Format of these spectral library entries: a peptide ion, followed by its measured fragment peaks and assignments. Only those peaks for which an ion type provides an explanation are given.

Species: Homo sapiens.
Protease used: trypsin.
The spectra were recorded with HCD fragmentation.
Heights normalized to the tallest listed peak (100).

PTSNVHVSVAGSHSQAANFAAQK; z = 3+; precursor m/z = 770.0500
[
101.072;18.4 <imm. Q>
110.072;100.0 <imm. H>
120.081;35.2 <imm. F>
129.066;31.5 <internal AG>
129.103;59.7 <y1-H2O>
130.087;22.8 <y1-NH3>
147.113;26.0 <y1>
171.113;24.2 <a2>
199.108;16.5 <b2>
202.082;9.5 <internal SN>
209.139;18.8 <internal VH-CO>
237.135;21.0 <internal VH>
257.161;19.8 <y2-H2O>
258.145;37.5 <a3>
268.129;10.8 <b3-H2O>
275.172;14.4 <y2>
346.208;23.3 <y3>
400.182;25.9 <b4>
417.245;11.1 <y4>
438.208;9.3 <internal SNVH>
471.256;20.3 <a5>
499.253;16.1 <b5>
608.311;9.7 <a6>
636.310;26.2 <b6>
735.373;22.9 <b7>
736.360;9.4 <b15-NH3++>
780.382;12.5 <b16++>
787.389;9.7 <y16++>
820.426;13.3 <y8>
864.405;8.9 <b18-NH3++>
872.927;15.0 <b18++>
905.452;12.7 <y18++>
946.451;11.8 <b19++>
1035.525;17.1 <y10>
1136.558;12.2 <b12>
]
Posterior probability: 0.99

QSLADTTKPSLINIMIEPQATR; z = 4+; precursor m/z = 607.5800
[
200.139;5.9 <internal IN-CO>
216.098;7.3 <b2>
217.137;10.5 <internal IM-CO>
226.119;4.4 <internal PQ>
228.134;8.5 <internal IN>
243.134;6.3 <internal IE>
245.132;5.8 <internal IM>
258.156;42.1 <y2-H2O>
286.661;33.9 <y5++>
298.176;4.8 <internal PSL>
311.171;5.5 <b3-H2O>
312.154;7.5 <b3-NH3>
329.184;9.7 <b3>
347.204;6.9 <y3>
383.192;5.7 <b4-NH3>
400.219;5.1 <b4>
411.261;4.8 <internal PSLI>
426.272;4.7 <internal KPSL>
475.261;7.5 <y4>
497.234;6.8 <b5-H2O>
498.223;5.0 <b5-NH3>
515.242;4.8 <b5>
525.304;7.2 <internal PSLIN>
554.304;24.5 <y5-H2O>
562.802;6.3 <b11-H2O++>
571.807;6.6 <b11++>
572.315;100.0 <y5>
599.271;5.6 <b6-NH3>
619.342;4.9 <b12-H2O++>
619.838;5.0 <b12-NH3++>
628.353;6.5 <b12++>
638.389;5.0 <internal PSLINI>
676.365;19.0 <b13-H2O++>
683.348;12.4 <y6-H2O>
685.370;24.3 <b13++>
699.330;6.5 <b7-H2O>
701.356;33.4 <y6>
732.907;6.5 <b14-H2O++>
733.404;10.5 <b14-NH3++>
741.910;8.6 <b14++>
796.431;14.1 <y7-H2O>
814.442;56.4 <y7>
927.481;7.9 <y8-H2O>
945.483;22.3 <y8>
1125.580;4.5 <b11-NH3>
]
Posterior probability: 0.99